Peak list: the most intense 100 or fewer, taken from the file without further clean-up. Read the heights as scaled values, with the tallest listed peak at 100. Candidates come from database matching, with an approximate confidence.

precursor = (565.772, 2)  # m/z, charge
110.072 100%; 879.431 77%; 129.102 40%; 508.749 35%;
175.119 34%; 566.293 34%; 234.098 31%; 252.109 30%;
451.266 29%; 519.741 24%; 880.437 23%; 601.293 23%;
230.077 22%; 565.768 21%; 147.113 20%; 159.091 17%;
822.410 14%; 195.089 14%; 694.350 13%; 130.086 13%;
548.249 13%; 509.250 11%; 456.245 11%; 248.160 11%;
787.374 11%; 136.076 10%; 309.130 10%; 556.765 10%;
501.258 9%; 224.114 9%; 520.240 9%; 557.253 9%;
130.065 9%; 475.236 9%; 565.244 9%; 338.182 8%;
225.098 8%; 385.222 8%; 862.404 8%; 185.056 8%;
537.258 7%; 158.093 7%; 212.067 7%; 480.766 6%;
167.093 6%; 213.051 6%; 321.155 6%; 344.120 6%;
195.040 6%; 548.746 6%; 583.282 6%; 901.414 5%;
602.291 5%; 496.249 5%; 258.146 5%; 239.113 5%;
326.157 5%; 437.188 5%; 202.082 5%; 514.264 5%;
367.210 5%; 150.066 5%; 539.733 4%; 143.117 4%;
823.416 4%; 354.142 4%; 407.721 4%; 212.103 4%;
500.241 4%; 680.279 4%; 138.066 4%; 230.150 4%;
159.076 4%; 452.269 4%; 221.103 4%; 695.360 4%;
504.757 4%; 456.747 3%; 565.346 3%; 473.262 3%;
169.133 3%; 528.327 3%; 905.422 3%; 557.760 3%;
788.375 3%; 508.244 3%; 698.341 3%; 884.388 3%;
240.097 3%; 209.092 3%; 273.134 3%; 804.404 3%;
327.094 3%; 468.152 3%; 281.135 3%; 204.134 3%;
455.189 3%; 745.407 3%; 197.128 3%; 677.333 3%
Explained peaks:
175.119 y_1+
338.182 y_2+
451.266 y_3+
694.350 y_5+
822.410 y_6+
879.431 y_7+
508.749 y_8++
537.258 y_9++
252.109 b_3+
309.130 b_4+
437.188 b_5+
680.279 b_7+
158.093 y_1-NH3+
321.155 y_2-NH3+
804.404 y_6-H2O+
862.404 y_7-NH3+
500.241 y_8-NH3++
234.098 b_3-H2O+
224.114 a_3+
281.135 a_4+
556.765 p-H2O++
557.253 p-NH3++
565.768 p++
167.093 int GH-CO
195.089 int GH
520.240 int QDLY
110.072 imm H
136.076 imm Y
452.269 y_3+ M+1
509.250 y_8++ M+1
557.760 p-NH3++ M+1
823.416 y_6+ M+1
880.437 y_7+ M+1
Sequence: GGHGQQDLYR
Estimated confidence: 99%
PTMs: none | Molecular formula: C47H71N17O16 | Cleavages seen: 8 of 9 | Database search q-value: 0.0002 | Protein: TBC1 domain family member 10B (TBC1D10B, Q4KMP7) | Protein positions: 421-430 | Organism: Homo sapiens

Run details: The origin of the sample is Homo sapiens. Peptides were produced with trypsin as the protease. Tandem mass spectra were obtained on Q Exactive by means of HCD fragmentation.